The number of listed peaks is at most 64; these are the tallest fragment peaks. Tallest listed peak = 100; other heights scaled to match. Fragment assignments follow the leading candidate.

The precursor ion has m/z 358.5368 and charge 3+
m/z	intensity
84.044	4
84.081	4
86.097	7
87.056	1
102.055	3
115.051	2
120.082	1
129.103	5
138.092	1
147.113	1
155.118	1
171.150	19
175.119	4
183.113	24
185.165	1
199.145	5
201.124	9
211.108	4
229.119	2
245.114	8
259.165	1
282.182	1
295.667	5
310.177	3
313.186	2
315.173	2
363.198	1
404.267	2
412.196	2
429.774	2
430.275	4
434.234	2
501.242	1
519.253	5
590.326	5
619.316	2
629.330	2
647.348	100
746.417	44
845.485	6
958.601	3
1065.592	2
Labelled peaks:
84.044,immonium E-H2O
84.081,immonium K-NH3
87.056,int. GG-CO
102.055,a1
115.051,int. GG
129.103,y1-H2O
147.113,y1
171.150,int. VV-CO
199.145,int. VV
201.124,a2
211.108,b2-H2O
229.119,b2
295.667,y5++
310.177,b3-H2O
313.186,int. VVGG
315.173,y6-H2O++
404.267,y3
590.326,y5
647.348,y6
746.417,y7
845.485,y8
Leading candidate: EVVVGGERTK (confident)
Elemental formula: C45H80N14O16
Calculated mass: 1072.5877 Da
Intensity explained: 75%
Backbone bonds with an ion: 6 of 9
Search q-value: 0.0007
Taxon: Homo sapiens

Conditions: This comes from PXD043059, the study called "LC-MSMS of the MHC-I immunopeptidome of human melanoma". Source organism: Homo sapiens. Conditions of this sample: extract: MHC class I immunoprecipitated peptides. Was there a digestion step? No, the peptides were measured without protease treatment. Which instrument? orbitrap.